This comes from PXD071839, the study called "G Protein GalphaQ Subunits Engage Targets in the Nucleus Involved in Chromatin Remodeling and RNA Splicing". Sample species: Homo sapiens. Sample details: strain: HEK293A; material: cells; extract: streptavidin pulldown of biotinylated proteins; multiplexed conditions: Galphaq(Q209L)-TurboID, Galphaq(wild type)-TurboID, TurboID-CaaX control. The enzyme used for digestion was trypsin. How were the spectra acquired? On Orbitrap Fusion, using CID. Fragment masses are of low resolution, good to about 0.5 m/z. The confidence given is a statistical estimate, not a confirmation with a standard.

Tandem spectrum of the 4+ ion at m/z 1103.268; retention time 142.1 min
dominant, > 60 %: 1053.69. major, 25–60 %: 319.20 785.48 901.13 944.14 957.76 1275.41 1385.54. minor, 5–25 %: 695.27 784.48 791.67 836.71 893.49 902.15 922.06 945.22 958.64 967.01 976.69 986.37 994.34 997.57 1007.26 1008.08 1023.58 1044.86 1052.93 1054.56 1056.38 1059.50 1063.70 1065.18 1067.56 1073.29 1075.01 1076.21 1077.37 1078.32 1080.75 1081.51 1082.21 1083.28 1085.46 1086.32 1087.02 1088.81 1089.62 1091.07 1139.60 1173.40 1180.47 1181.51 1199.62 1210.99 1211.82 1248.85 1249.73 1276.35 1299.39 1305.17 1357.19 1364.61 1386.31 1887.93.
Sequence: (tmtpro)-DC(cam)DPTTGETDDEGYEDEYVLEDLEVTVADHIQK(tmtpro) at M+1, 0.70; alternatively (tmtpro)-DC(cam)DPTTGETDDEGYEDEYVLEDLEVTVADHIQ(deam)K(tmtpro), 0.10; alternatively something unlisted, 0.20
Either deamidation, or the instrument picked a heavier isotope.
Observed mass: 4409.043 Da (M+1 peak)
Peak annotations, assuming the first: 1275.41 = y19++, 901.13 = y13++, 957.76 = y14++, 1385.54 = y21++, 1210.99 = y18++, 1007.26 = y15++, 1088.81 = y16++, 836.71 = y12++, 1248.85 = b19++, 997.57 = y6-H2O+, 1139.60 = y27+++, 1180.47 = b8+, 1077.37 = y25+++, 994.34 = b6+, 695.27 = b3+, 1181.51 = b8+ iso1, 1305.17 = b20++, 967.01 = y22+++, 893.49 = b5+, 1052.93 = b16++